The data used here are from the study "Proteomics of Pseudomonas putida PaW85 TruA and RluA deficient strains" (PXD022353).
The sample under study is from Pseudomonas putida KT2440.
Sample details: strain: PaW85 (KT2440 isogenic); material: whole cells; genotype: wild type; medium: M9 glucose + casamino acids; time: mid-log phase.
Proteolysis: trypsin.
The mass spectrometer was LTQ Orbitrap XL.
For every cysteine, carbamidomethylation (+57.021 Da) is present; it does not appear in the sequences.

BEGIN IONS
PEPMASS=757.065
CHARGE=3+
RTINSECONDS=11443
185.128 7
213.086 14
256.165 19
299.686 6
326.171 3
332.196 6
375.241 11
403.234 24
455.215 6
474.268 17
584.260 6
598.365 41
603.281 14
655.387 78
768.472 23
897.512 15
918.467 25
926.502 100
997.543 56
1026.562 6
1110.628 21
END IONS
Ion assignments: {"598.365": "y5", "299.686": "y5++", "655.387": "y6 +G", "768.472": "y7 +L", "897.512": "y8 +E", "1026.562": "y9 +E", "918.467": "b8", "326.171": "IPD internal", "455.215": "PDLE internal"}
Candidates, best first: {"TKFANDQIPDLEELGPLVNR": "90%"}
Modifications: none | Calculated monoisotopic mass: 2268.1750 Da | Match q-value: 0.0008 | Measured neutral mass: 2268.173 Da
Probably mixed in: LAAFIAPLIGGDAQR/2 at m/z 756.93, with b2 185.128, b3 256.165, b4 403.234, y6 603.281, y9 926.502, y10 997.543, y11 1110.628